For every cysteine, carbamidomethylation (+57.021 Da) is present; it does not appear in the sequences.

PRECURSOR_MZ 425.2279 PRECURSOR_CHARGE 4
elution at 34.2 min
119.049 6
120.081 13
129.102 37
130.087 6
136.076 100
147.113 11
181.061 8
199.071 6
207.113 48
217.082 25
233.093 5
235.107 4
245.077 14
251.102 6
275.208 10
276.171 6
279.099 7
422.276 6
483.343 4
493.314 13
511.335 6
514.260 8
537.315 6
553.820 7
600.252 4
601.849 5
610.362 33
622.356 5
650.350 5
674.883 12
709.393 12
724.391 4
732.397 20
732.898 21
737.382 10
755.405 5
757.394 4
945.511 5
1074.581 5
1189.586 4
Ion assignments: 120.08 (imm F); 129.10 (y1-H2O); 130.09 (y1-NH3); 136.08 (imm Y); 147.11 (y1); 199.07 (internal SE-H2O); 207.11 (a2); 217.08 (internal SE); 235.11 (b2); 245.08 (internal DE); 251.10 (internal YD-CO); 275.21 (y2); 276.17 (internal FK); 279.10 (internal YD); 422.28 (y3); 493.31 (y4); 511.34 (internal LRLQ); 514.26 (internal DELR); 553.82 (y9^2); 601.85 (y10-NH3^2); 610.36 (y10^2); 622.36 (y5); 674.88 (y11^2); 709.39 (y6); 732.40 (y12^2); 732.90 (y12^2 13C)
Peptide: AYDELRLQSEAFKK
Match probability: 0.99
Monoisotopic mass: 1696.8784 Da
Cleavages seen: 10 of 13
Protein match: Coiled-coil domain-containing protein 89 (CCDC89, Q8N998)
Position in protein: 340-353
Order not fixed by the main ion series: A1-Y2, R6-Q8

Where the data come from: The analysed material came from Homo sapiens. Enzyme used for proteolysis: trypsin. The spectra were recorded with HCD fragmentation.